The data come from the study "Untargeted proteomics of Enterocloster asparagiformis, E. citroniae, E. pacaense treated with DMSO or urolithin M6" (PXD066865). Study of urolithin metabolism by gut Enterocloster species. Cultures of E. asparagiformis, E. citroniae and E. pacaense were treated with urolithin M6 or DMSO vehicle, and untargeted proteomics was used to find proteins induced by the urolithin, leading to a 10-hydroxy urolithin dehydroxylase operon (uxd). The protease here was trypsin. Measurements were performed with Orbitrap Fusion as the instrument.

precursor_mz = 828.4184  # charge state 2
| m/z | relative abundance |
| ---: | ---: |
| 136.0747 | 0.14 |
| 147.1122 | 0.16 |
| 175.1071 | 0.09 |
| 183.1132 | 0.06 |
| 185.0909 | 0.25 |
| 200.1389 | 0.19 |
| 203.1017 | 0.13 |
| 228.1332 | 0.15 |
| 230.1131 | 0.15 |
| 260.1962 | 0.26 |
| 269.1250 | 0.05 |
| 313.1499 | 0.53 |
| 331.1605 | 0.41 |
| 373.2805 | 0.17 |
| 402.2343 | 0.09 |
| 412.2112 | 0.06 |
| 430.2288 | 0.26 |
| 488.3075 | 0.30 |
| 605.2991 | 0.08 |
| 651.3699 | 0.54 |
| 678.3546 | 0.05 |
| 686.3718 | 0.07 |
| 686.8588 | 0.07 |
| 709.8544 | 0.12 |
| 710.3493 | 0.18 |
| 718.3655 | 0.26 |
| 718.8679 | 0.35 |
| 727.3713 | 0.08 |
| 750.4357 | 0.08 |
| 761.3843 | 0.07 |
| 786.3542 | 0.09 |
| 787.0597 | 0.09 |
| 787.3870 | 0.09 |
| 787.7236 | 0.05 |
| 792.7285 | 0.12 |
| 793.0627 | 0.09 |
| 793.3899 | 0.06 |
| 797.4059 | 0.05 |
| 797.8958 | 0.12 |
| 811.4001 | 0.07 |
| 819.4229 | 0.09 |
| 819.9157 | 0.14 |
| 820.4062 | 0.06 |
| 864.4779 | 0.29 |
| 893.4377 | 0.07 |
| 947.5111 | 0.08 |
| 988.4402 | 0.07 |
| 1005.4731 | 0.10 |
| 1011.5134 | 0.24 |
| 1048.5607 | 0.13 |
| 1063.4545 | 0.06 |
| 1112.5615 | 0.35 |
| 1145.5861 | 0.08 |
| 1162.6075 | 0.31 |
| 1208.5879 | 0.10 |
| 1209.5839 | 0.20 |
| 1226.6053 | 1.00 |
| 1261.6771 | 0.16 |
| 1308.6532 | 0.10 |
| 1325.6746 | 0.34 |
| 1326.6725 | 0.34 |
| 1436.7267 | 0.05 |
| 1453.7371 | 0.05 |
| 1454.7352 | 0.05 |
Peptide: TTQVNTM[Oxidation]NVYDILK
Assignment confidence: 99%
Molecular formula: C71H118N18O25S; Mass error: -0.8 ppm; Cleavages seen: 12 of 13; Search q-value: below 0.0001; Protein match: Large ribosomal subunit protein uL4 (rplD, C0CVI5); Organism: [Clostridium] asparagiforme; Residues the ladder does not order: none
Matched peaks:
136.07	Y immonium
147.11	y1
175.11	a2
185.09	b2-H2O
200.14	int(QV-CO)
203.10	b2
228.13	int(QV)
230.11	int(TQ)
260.20	y2
313.15	b3-H2O
331.16	b3
373.28	y3
402.23	a4
430.23	b4
488.31	y4
605.30	y10-NH3(2+)
651.37	y5
718.37	y12-H2O(2+)
718.87	y12-H2O(2+)+i
727.37	y12(2+)
750.44	y6
864.48	y7
947.51	y8-CH4SO
988.44	b9-NH3
1005.47	b9
1011.51	y8
1048.56	y9-CH4SO
1112.56	y9
1162.61	y10-CH4SO
1208.59	y10-H2O
1209.58	y10-NH3
1226.61	y10
1261.68	y11-CH4SO
1308.65	y11-NH3
1325.67	y11
1326.67	y11+i
1453.74	y12
1454.74	y12+i